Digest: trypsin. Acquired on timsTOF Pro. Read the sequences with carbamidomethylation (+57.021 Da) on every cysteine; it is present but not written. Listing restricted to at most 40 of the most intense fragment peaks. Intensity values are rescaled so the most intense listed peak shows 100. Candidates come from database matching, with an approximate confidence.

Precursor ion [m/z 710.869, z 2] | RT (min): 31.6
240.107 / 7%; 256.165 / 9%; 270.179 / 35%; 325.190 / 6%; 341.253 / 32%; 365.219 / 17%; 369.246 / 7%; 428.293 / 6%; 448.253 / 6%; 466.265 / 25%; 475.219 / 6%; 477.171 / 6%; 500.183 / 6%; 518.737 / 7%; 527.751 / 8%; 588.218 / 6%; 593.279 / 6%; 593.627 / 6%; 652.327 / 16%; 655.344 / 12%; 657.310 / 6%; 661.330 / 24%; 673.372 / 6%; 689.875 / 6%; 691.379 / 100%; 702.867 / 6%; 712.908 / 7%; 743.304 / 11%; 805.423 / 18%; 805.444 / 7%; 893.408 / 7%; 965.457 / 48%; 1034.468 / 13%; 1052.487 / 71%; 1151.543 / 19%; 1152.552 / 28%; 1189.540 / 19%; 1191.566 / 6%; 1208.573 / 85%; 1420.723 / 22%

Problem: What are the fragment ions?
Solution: 270.179 b3, 341.253 a4, 365.219 y3, 369.246 b4, 448.253 y4-18, 466.265 y4, 652.327 y12-18^2, 661.330 y12^2, 673.372 y6-18, 691.379 y6, 805.423 y7, 965.457 y8, 1034.468 y9-18, 1052.487 y9, 1151.543 y10, 1191.566 y11-17, 1208.573 y11, 1420.723 p

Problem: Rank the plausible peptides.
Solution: VLGVSCNPQTFAK
Confidence: 0.99
Other contenders: none

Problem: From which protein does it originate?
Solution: Uncharacterized RNA methyltransferase CC_1326 (CC_1326, Q9A8M7), residues 368 to 380.

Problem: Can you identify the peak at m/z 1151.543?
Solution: Identity of m/z 1151.543: y10 - the last 10 residues (VSCNPQTFAK), charge 1+.

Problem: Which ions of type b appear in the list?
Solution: b3 and b4.